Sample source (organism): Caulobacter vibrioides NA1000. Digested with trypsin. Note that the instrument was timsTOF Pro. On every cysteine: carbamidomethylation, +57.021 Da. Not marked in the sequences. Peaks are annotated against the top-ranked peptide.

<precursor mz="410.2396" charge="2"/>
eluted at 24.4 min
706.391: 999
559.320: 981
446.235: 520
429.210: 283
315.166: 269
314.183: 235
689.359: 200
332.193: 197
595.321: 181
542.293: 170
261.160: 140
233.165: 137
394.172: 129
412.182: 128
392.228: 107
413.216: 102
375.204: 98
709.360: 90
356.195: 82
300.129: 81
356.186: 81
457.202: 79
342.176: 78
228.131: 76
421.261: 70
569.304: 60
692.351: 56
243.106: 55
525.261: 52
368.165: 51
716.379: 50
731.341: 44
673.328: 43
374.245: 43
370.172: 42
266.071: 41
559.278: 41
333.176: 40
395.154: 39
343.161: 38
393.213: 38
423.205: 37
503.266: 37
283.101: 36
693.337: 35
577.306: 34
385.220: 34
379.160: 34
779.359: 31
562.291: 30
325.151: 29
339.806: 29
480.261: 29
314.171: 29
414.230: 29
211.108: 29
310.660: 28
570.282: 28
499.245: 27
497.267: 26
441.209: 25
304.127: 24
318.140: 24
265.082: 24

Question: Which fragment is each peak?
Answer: [(233.165, "a2"), (243.106, "internal-NQ"), (261.160, "b2"), (300.129, "internal-NQG"), (314.183, "y3-H2O"), (315.166, "y3-NH3"), (332.193, "y3"), (356.195, "internal-LNQ"), (374.245, "b3"), (375.204, "internal-FLN"), (413.216, "internal-LNQG"), (429.210, "y4-NH3"), (446.235, "y4"), (542.293, "y5-NH3"), (559.320, "y5"), (689.359, "y6-NH3"), (706.391, "y6")]

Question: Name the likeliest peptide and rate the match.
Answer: IFLNQGK
Estimated probability: 99%